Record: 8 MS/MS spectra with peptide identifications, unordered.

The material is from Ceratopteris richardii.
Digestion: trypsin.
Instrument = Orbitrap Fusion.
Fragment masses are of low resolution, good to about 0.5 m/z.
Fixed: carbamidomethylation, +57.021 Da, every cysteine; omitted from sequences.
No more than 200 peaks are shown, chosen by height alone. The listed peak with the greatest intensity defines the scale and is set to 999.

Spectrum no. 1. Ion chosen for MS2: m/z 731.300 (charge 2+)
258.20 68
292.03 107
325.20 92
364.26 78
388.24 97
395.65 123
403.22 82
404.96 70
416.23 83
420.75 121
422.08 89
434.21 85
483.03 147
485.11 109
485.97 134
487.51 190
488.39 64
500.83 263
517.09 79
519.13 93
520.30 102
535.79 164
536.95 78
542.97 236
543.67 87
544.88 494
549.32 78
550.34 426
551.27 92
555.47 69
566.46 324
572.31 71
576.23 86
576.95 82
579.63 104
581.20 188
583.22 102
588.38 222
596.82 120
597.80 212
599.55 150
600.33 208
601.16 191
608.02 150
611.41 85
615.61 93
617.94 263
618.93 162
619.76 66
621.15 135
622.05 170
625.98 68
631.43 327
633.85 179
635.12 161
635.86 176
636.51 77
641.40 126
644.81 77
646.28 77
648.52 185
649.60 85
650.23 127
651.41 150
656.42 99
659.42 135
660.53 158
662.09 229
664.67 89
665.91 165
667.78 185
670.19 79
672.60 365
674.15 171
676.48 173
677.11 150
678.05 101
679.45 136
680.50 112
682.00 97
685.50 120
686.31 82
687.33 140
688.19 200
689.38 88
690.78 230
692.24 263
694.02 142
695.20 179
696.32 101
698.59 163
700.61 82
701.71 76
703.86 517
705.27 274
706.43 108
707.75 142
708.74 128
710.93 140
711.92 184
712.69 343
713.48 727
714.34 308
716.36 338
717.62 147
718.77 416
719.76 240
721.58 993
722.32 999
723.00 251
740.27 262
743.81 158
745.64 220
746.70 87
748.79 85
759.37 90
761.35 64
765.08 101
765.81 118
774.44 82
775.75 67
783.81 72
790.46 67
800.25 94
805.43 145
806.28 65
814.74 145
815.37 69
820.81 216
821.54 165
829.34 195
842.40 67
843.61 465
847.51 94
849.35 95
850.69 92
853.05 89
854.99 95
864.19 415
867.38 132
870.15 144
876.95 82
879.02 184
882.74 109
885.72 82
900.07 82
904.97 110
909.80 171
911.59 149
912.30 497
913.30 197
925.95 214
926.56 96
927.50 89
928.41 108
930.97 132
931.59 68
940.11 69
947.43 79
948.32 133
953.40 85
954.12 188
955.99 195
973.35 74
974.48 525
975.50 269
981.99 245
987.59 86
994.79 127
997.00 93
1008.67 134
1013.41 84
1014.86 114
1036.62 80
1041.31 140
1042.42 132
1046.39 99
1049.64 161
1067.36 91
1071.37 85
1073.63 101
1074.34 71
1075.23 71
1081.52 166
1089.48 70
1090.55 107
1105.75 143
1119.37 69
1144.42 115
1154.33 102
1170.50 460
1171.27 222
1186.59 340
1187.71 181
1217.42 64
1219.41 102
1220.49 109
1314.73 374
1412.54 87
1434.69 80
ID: YQEDGFGDPYDR, 99%
Molecular formula: C64H84N16O24
Matched intensity: 8%
Fragment matches:
ion	m/z
b2	292.03
b3-18	403.22
b4-17	519.13
y4	550.34
y4 iso1	551.27
b5-17	576.23
b6	740.27
b8	912.30
b8 iso1	913.30
y8	926.56
y9	1041.31
y10	1170.50

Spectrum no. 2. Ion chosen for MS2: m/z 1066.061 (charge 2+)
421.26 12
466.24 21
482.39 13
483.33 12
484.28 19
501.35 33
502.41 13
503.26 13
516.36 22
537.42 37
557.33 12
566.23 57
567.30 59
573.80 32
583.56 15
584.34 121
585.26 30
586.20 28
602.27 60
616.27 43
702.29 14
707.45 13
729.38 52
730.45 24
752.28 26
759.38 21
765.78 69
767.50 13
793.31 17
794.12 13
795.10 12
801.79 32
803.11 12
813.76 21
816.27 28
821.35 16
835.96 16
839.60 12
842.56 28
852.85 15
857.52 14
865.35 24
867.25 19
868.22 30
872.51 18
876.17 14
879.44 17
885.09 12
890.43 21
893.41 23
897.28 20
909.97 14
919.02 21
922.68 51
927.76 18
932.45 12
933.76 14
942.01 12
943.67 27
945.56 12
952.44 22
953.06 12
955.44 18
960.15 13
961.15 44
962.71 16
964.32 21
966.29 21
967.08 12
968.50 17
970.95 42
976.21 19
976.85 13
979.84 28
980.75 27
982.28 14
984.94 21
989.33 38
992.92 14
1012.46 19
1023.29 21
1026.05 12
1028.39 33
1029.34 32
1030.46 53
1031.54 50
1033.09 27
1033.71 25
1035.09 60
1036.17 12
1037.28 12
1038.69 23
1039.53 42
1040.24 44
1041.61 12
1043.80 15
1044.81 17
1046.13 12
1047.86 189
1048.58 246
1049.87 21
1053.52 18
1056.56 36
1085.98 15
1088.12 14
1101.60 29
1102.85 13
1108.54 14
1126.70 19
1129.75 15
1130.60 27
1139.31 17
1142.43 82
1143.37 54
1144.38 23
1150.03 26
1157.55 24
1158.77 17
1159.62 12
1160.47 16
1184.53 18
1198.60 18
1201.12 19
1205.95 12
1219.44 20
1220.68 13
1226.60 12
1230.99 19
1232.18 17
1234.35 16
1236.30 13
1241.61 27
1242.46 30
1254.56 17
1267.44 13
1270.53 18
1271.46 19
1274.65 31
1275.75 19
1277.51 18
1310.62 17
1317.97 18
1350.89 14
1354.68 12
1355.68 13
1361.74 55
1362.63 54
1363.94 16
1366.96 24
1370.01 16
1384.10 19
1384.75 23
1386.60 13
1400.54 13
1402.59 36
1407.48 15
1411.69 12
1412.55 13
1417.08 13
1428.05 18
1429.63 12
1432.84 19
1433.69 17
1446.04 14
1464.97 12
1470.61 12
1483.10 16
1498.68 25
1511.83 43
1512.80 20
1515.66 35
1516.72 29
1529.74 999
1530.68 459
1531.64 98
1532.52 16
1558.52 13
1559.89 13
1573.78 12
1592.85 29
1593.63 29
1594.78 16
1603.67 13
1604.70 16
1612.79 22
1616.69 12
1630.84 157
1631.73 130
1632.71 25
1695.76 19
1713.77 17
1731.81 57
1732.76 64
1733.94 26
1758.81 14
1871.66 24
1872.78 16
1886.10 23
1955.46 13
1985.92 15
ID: ATNLTTPASDESTIIDQLIK, 99%
Molecular formula: C91H155N23O35
Matched intensity: 39%
Fragment matches:
ion	m/z
b6-18	584.34
b6	602.27
y5	616.27
y6	729.38
y6 iso1	730.45
b8-18	752.28
y7	842.56
y8	943.67
b11	1101.60
y11	1274.65
y11 iso1	1275.75
y12	1361.74
y12 iso1	1362.63
b14	1402.59
b15-17	1498.68
y14-18	1511.83
y14-18 iso1	1512.80
b15	1515.66
b15 iso1	1516.72
y14	1529.74
y14 iso1	1530.68
y15	1630.84
y15 iso1	1631.73
y16	1731.81
y16 iso1	1732.76

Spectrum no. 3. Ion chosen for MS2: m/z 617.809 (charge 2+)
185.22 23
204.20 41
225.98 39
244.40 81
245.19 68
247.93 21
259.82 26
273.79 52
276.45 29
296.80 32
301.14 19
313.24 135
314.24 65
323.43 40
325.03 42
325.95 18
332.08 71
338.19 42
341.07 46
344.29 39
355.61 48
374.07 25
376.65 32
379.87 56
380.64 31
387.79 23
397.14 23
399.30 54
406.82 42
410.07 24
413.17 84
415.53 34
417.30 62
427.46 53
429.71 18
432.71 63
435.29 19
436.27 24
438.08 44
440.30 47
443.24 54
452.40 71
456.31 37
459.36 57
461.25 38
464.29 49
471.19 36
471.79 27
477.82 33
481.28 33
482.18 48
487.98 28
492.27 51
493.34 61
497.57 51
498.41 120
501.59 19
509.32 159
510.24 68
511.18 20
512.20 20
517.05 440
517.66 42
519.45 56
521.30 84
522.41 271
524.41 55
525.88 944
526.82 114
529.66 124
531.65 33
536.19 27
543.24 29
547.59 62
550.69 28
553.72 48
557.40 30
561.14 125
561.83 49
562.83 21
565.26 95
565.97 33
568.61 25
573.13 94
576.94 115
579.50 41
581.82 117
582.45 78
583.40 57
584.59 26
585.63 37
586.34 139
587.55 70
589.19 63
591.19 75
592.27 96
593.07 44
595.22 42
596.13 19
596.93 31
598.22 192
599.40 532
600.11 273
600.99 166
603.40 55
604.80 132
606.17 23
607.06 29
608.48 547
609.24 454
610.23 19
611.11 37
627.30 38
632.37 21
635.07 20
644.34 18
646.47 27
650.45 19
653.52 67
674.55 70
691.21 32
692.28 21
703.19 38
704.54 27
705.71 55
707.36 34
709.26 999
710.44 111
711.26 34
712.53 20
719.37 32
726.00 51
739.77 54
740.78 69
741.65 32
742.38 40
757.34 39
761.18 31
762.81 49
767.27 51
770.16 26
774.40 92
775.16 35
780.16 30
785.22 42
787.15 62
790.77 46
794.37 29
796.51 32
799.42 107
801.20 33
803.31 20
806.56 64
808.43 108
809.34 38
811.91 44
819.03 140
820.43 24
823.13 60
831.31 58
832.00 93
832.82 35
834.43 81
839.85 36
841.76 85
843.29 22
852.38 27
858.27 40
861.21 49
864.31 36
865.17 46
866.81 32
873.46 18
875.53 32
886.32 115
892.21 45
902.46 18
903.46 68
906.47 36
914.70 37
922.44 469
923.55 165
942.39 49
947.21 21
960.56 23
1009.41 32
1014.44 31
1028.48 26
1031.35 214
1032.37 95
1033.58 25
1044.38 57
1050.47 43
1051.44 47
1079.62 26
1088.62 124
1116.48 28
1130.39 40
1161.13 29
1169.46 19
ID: LAQNVTM[Oxidation]EQGK, 99%
Molecular formula: C50H87N15O19S
Matched intensity: 31%
Fragment matches:
ion	m/z
b2	185.22
y2	204.20
b3	313.24
y4	461.25
b5-17	509.32
b5-17 iso1	510.24
y9^2+	525.88
y5	608.48
b6	627.30
y6	709.26
y6 iso1	710.44
b7	774.40
y7	808.43
y7 iso1	809.34
b8-17	886.32
b8	903.46
y8	922.44
y8 iso1	923.55
b9	1031.35
b9 iso1	1032.37
y9	1050.47
b10	1088.62

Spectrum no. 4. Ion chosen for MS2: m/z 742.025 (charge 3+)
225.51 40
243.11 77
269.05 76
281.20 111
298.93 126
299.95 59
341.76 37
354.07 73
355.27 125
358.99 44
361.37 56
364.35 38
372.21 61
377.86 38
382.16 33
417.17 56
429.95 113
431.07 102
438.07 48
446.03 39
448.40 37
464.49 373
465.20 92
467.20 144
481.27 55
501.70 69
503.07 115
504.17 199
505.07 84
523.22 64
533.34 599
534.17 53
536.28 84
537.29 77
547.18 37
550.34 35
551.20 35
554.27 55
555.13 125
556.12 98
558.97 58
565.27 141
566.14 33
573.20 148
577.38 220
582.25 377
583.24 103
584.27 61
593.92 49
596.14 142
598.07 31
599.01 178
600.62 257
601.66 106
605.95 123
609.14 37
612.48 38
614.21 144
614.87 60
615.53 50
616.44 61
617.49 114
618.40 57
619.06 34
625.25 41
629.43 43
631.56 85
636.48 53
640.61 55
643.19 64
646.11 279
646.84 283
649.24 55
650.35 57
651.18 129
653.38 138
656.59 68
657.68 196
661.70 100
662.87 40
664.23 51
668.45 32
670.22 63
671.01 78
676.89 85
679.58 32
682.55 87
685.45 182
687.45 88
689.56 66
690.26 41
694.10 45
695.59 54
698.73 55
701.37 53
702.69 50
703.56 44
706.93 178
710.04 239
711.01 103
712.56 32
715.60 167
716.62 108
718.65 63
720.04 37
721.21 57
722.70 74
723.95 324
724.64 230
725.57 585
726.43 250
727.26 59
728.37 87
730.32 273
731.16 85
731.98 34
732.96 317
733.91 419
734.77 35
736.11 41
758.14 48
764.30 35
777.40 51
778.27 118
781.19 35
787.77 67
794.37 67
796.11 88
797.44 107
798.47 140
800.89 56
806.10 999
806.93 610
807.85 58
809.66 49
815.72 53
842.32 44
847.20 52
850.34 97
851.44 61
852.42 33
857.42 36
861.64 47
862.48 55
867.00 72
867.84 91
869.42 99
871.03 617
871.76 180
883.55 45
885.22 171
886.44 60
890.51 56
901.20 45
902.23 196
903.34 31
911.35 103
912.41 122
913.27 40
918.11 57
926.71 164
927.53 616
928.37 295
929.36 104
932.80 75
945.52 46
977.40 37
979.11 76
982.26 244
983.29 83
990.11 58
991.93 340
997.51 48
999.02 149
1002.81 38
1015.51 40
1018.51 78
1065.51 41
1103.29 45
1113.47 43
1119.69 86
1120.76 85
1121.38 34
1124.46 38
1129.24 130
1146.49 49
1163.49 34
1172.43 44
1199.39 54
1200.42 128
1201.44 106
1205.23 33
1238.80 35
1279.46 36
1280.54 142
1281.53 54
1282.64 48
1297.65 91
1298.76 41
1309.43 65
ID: ELELEGSQKPGEPSEPSEGPK, 99%
Molecular formula: C94H150N24O38
Matched intensity: 18%
Fragment matches:
ion	m/z
b2	243.11
y9^2+	464.49
b4-18	467.20
y12^2+	605.95
b5 or y6	614.21
b6-18	653.38
y14^2+	733.91
y16^2+ or b15^2+	806.10
b8-17	869.42
y9	927.53
y9 iso1	928.37
y19^2+	991.93
y11	1113.47
b12	1297.65
b12 iso1	1298.76

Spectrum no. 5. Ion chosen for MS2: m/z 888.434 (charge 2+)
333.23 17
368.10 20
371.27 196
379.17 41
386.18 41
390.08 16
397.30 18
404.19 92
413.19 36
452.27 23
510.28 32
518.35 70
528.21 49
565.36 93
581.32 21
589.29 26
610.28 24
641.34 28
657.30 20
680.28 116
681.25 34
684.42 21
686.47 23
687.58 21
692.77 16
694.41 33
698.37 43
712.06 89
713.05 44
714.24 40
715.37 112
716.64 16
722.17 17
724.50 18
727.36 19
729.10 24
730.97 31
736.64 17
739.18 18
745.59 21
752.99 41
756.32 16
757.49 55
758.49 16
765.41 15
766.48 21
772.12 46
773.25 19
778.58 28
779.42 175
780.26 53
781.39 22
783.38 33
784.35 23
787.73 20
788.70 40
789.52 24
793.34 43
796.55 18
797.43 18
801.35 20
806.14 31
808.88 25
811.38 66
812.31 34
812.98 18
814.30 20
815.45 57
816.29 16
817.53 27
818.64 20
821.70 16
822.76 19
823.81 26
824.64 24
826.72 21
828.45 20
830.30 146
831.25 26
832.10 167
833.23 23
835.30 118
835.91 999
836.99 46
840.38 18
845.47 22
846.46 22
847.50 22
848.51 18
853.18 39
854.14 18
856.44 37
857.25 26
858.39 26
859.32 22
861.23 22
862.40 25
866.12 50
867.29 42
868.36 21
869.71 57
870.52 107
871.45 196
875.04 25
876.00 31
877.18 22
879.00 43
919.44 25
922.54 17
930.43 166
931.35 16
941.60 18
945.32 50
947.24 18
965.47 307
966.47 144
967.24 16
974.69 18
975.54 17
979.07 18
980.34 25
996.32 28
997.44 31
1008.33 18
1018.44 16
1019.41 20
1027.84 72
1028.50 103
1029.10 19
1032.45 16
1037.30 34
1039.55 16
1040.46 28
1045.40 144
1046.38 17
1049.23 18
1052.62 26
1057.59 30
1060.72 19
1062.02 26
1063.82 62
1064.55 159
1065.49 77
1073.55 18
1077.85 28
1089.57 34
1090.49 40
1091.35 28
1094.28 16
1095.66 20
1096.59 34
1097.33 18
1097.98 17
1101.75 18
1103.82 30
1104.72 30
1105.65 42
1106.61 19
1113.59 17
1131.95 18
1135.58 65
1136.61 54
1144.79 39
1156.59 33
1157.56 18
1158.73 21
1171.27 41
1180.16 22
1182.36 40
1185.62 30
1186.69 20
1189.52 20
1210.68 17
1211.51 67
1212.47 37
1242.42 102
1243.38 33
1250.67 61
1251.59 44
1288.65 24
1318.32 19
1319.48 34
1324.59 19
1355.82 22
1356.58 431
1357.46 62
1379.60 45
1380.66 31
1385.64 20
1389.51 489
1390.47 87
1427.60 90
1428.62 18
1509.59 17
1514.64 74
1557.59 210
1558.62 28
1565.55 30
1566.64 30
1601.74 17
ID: LPGEEDAVWVDIYNR, 99%
Molecular formula: C80H118N20O26
Matched intensity: 20%
Fragment matches:
ion	m/z
b4-18	379.17
y3	452.27
y4	565.36
b6	641.34
y5	680.28
y5 iso1	681.25
y6	779.42
y6 iso1	780.26
b8-18	793.34
b8	811.38
b8 iso1	812.31
y14^2+	832.10
y7	965.47
y7 iso1	966.47
b9	997.44
y8	1064.55
y8 iso1	1065.49
b10	1096.59
y9	1135.58
y9 iso1	1136.61
b11	1211.51
b11 iso1	1212.47
y10	1250.67
y10 iso1	1251.59
y11	1379.60
y11 iso1	1380.66

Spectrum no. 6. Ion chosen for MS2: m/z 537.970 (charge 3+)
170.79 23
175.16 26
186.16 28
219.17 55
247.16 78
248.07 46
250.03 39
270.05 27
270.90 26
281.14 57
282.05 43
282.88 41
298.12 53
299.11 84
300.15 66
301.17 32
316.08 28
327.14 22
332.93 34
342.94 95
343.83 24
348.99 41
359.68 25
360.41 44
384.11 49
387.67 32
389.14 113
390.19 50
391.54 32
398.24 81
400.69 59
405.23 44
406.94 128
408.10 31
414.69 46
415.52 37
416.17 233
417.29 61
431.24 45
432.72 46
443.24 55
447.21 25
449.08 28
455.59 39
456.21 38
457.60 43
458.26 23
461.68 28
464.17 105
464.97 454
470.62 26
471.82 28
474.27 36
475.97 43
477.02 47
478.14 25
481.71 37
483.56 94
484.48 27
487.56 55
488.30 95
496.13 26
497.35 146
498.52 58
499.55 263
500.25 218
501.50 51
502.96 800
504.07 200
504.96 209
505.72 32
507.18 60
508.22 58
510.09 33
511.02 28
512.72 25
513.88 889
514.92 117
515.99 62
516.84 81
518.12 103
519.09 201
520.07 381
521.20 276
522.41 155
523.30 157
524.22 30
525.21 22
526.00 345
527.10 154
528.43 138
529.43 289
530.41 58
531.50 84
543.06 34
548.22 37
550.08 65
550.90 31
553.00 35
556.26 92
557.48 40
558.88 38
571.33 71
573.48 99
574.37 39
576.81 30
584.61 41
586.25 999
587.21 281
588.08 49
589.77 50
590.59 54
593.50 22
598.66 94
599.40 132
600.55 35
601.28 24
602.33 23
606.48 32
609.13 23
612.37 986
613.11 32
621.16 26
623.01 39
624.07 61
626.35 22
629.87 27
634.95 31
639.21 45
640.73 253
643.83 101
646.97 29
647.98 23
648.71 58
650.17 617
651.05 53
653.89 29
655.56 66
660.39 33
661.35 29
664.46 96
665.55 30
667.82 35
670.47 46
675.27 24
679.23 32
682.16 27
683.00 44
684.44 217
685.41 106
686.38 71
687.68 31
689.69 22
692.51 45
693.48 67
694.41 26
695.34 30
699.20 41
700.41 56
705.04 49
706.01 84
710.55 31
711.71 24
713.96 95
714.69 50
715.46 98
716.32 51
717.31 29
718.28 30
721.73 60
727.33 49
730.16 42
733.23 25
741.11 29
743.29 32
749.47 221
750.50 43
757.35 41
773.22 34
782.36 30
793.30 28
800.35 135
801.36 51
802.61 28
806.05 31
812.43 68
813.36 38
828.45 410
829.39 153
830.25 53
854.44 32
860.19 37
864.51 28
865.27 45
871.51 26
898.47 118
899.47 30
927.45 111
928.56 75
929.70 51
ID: KTLDLIQDVGLPDGK, 99%
Molecular formula: C71H122N18O24
Matched intensity: 25%
Fragment matches:
ion	m/z
b7^2+	406.94
y4	416.17
y4 iso1	417.29
b4	458.26
b8^2+	464.17
y9^2+	464.97
b9-18^2+	504.96
b9^2+	513.88
y5	529.43
y5 iso1	530.41
b5	571.33
y6	586.25
y6 iso1	587.21
b6	684.44
y8	800.35
y8 iso1	801.36
b7	812.43
b7 iso1	813.36
b8	927.45

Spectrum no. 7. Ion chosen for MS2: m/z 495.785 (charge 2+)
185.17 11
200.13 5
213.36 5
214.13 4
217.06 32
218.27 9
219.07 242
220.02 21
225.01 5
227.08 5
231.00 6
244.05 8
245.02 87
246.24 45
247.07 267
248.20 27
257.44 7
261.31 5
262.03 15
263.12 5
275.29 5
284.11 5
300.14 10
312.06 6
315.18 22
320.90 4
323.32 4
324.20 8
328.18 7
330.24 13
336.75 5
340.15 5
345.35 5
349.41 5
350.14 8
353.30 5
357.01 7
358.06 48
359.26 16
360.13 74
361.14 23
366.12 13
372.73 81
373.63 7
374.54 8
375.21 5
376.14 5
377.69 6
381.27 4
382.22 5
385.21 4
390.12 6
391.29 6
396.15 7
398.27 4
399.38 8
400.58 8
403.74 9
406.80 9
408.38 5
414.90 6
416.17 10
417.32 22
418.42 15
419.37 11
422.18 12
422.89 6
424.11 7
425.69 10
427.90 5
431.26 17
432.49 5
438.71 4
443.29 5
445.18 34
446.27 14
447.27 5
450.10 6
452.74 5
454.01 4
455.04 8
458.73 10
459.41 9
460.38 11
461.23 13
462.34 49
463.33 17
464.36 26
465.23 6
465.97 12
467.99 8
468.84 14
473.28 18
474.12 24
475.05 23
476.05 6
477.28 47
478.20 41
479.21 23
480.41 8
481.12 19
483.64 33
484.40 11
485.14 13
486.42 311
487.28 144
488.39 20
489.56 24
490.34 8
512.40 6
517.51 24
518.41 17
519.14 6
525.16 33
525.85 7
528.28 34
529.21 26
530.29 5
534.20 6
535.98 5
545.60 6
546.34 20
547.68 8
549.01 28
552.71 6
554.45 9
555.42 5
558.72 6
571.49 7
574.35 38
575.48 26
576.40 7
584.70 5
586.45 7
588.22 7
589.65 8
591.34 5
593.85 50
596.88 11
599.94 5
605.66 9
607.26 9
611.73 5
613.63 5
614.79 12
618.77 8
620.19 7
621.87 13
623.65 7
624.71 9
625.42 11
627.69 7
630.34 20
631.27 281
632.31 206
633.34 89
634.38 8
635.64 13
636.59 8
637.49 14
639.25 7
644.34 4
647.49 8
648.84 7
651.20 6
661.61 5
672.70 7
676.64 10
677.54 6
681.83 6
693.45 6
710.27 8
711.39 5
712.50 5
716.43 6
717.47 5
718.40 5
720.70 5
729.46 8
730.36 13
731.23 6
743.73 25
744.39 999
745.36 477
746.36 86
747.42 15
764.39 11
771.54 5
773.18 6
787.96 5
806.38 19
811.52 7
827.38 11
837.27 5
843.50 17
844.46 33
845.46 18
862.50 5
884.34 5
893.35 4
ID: FVLGEGLQK, 99%
Molecular formula: C46H75N11O13
Matched intensity: 53%
Fragment matches:
ion	m/z
a2	219.07
b2	247.07
b3	360.13
b3 iso1	361.14
y7^2+	372.73
b4	417.32
y4	445.18
y4 iso1	446.27
prec-18^2+	486.42
b5-18	528.28
y5	574.35
y6	631.27
y7	744.39
y7 iso1	745.36
b8	844.46
b8 iso1	845.46

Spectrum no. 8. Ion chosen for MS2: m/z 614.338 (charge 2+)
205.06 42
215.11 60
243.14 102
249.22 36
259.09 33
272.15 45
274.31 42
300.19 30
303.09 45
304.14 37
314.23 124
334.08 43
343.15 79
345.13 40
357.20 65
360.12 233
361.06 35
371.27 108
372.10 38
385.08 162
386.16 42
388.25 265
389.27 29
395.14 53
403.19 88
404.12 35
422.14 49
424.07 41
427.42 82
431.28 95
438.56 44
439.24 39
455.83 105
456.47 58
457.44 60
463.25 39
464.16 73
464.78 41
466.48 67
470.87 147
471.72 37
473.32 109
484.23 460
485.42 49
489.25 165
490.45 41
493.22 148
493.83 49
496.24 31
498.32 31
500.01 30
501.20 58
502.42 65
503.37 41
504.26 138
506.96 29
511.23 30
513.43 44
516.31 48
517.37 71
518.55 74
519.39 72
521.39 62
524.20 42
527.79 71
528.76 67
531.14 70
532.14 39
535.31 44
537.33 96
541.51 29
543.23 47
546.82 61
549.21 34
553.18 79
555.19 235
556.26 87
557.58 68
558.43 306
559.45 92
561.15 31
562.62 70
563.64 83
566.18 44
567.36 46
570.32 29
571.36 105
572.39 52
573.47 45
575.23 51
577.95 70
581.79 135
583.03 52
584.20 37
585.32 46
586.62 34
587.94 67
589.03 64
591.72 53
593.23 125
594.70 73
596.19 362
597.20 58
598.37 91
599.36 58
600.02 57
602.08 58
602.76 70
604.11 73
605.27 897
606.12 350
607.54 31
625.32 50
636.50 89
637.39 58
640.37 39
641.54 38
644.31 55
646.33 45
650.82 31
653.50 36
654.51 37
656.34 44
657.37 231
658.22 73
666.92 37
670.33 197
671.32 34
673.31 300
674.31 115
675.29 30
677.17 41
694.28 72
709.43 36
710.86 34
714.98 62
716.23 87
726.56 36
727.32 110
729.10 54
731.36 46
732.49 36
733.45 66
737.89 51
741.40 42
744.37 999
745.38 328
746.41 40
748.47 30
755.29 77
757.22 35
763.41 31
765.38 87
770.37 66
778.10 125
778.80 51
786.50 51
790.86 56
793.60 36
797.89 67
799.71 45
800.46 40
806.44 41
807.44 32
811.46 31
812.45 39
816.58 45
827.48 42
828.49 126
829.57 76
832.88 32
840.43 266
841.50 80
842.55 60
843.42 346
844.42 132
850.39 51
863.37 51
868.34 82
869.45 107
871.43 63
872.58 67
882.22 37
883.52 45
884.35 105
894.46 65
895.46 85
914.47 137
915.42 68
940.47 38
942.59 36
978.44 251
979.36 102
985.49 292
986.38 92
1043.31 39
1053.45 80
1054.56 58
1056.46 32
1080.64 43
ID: LEAAVADGINVR, 99%
Molecular formula: C52H90N16O18
Matched intensity: 39%
Fragment matches:
ion	m/z
a2	215.11
b2	243.14
b3	314.23
a4	357.20
b4	385.08
b4 iso1	386.16
y3	388.25
y3 iso1	389.27
b5	484.23
b5 iso1	485.42
y10^2+	493.22
y4	501.20
b6-18	537.33
b6	555.19
b6 iso1	556.26
y5	558.43
y5 iso1	559.45
prec-18^2+	605.27
b7	670.33
b7 iso1	671.32
y6	673.31
y6 iso1	674.31
b8	727.32
y7	744.37
y7 iso1	745.38
b9	840.43
b9 iso1	841.50
y8	843.42
y8 iso1	844.42
y9	914.47
y9 iso1	915.42
y10	985.49
y10 iso1	986.38